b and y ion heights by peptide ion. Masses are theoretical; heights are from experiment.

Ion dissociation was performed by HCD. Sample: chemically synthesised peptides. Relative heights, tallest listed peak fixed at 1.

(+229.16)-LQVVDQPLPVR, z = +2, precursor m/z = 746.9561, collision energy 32
175.119 0.170 = y1,
274.187 0.010 = y2,
343.254 0.260 = b1,
355.221 0.020 = y6^2+,
371.240 0.100 = y3,
471.313 0.250 = b2,
570.381 0.180 = b3,
581.377 0.100 = y5,
669.450 0.130 = b4,
709.436 1.000 = y6,
784.477 0.990 = b5,
824.462 0.090 = y7,
912.535 0.270 = b6,
923.531 0.120 = y8,
1009.588 0.050 = b7,
1022.599 0.130 = y9,
1122.672 0.180 = b8,
1150.658 0.260 = y10,
1318.793 0.050 = b10

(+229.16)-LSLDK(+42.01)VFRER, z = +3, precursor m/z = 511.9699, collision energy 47
175.119 0.990 = y1,
230.635 0.030 = y3^2+,
304.162 0.330 = y2,
343.254 0.540 = b1,
353.703 0.030 = y5^2+,
430.286 0.720 = b2,
438.756 0.770 = y6^2+,
460.263 0.020 = y3,
496.270 0.040 = y7^2+,
543.370 0.220 = b3,
552.812 0.030 = y8^2+,
596.328 0.160 = y9^2+,
607.331 0.090 = y4,
658.397 1.000 = b4,
706.399 0.040 = y5,
828.503 0.170 = b5,
876.505 0.040 = y6,
1191.648 0.020 = y9

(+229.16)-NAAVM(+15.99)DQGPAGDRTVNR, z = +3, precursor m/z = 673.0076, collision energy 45
175.119 0.480 = y1,
289.162 0.080 = y2,
323.193 0.290 = y5^2+,
344.213 0.390 = b1,
380.707 0.020 = y6^2+,
388.230 0.090 = y3,
409.217 0.030 = y7^2+,
415.250 0.550 = b2,
486.287 1.000 = b3,
489.278 0.220 = y4,
493.262 0.090 = y9^2+,
521.773 0.060 = y10^2+,
585.356 0.590 = b4,
585.802 0.330 = y11^2+,
643.316 0.040 = y12^2+,
645.379 0.050 = y5,
732.391 0.030 = b5,
837.405 0.030 = y16^2+,
847.418 0.030 = b6,
1129.551 0.010 = b9